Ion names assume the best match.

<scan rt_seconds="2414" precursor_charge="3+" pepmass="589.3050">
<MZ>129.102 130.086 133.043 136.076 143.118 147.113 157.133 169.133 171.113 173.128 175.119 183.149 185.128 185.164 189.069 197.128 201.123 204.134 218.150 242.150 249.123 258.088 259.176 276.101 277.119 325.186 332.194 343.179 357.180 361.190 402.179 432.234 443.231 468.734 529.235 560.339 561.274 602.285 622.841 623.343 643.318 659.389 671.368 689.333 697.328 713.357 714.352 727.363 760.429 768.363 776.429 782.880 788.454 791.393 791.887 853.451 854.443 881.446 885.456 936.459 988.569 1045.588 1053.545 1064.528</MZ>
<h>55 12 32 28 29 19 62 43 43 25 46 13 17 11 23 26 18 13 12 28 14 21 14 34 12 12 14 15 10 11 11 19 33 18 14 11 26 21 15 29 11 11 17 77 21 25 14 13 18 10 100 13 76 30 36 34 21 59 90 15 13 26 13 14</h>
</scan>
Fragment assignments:
m/z 885.456: y7
m/z 689.333: y5
m/z 157.133: a2
m/z 881.446: b8
m/z 175.119: y1
m/z 853.451: a8
m/z 443.231: y7++
m/z 791.393: y13++
m/z 561.274: y4
m/z 713.357: b6
m/z 432.234: y3
m/z 185.128: b2
m/z 529.235: int QERD
m/z 727.363: y12++
m/z 782.880: y13-NH3++
m/z 1053.545: y9
m/z 325.186: int PVQ
m/z 357.180: b6++
Match: AIQERDPAPVQEWAR - 99%
Chemical formula: C77H120N24O24 | Calculated monoisotopic mass: 1764.8907 Da | Precursor mass error: +1.4 ppm | Intensity explained: 36% | Bond coverage: 8 of 14 | Protein: 5-methyltetrahydrofolate:corrinoid/iron-sulfur protein co-methyltransferase (acsE, Q46389) | Position in protein: 18-32 | Species: Moorella thermoacetica
Likely also present: MGSIVEQTIAK (2+, m/z 588.82): y1 147.113, b2 189.069, y2 218.150, b3 276.101, y5 560.339, y7 788.454, y9 988.569, y10 1045.588

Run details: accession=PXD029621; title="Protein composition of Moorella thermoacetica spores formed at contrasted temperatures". The specimen is from Moorella thermoacetica ATCC 39073. The study asks how sporulation temperature affects the structure and protein composition of Moorella thermoacetica spores. Spores were produced at the optimal (55 °C) or low-limit (45 °C) temperature, and total spore protein extracts were compared by label-free shotgun proteomics on three biological replicates per temperature. Sample conditions: strain: ATCC 39073; material: spores; treatment: sporulation at 55 °C; medium: meat liver agar; extract: total spore protein extract. The digestion used trypsin. Spectra were recorded on Exactive Plus using HCD fragmentation.